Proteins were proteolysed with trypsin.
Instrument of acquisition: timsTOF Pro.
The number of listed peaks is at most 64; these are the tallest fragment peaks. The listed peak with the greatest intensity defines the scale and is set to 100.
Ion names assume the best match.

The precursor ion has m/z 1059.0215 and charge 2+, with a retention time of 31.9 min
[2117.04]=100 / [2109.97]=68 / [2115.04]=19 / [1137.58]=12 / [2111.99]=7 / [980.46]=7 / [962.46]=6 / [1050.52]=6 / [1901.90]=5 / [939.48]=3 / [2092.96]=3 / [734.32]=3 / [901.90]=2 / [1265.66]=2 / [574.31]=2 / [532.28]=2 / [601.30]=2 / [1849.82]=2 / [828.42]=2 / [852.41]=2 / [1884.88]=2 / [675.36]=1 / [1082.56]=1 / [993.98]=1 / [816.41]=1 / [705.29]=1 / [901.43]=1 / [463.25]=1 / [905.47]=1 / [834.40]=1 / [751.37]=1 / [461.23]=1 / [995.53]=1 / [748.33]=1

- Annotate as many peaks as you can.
  y4 (461.23) | y5 +L (574.31) | y6 +T (675.36) | y8 +TY (939.48) | y10 +PT (1137.58) | y11 +Q (1265.66) | y16^2+ (901.43) | b4 (463.25) | b7 +SSN (751.37) | b8 +T (852.41) | b9 +Q (980.46) | y17-18 (1884.88) | y18-17^2+ (993.98) | b5-18 (532.28) | b8-18 (834.40) | b9-18 (962.46) | precursor-17^2+ (1050.52) | precursor (2117.04)

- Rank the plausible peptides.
  1. ITTFSSNTQPTTYTLNEAK	almost certain, 99%